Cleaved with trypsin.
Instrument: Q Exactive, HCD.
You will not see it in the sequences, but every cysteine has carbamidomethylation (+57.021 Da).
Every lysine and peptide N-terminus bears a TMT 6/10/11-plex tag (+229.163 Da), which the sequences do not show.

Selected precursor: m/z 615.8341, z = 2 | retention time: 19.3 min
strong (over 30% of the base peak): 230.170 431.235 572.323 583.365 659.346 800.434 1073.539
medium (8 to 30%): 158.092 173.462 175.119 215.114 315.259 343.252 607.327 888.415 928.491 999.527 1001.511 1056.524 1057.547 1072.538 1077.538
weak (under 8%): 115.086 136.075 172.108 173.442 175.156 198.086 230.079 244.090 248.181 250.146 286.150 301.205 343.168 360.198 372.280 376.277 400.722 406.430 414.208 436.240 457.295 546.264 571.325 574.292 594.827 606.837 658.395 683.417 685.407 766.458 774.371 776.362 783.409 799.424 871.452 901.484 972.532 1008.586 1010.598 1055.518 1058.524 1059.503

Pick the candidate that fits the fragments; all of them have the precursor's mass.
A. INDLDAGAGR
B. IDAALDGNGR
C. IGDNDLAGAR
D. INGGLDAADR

Option A: INDLDAGAGR.

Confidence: 0.99
Peaks accounted for:
mz,ion
158.092,y1-NH3
175.119,y1
215.114,y2-NH3
230.170,whole tag
244.090,DAG internal
286.150,y3-NH3
315.259,a1
343.168,y4-NH3
343.252,b1
360.198,y4
414.208,y5-NH3
431.235,y5
457.295,b2
546.264,y6
572.323,b3
607.327,p-NH3^2
659.346,y7
685.407,b4
774.371,y8
783.409,b5-NH3
800.434,b5
888.415,y9
928.491,b7
999.527,b8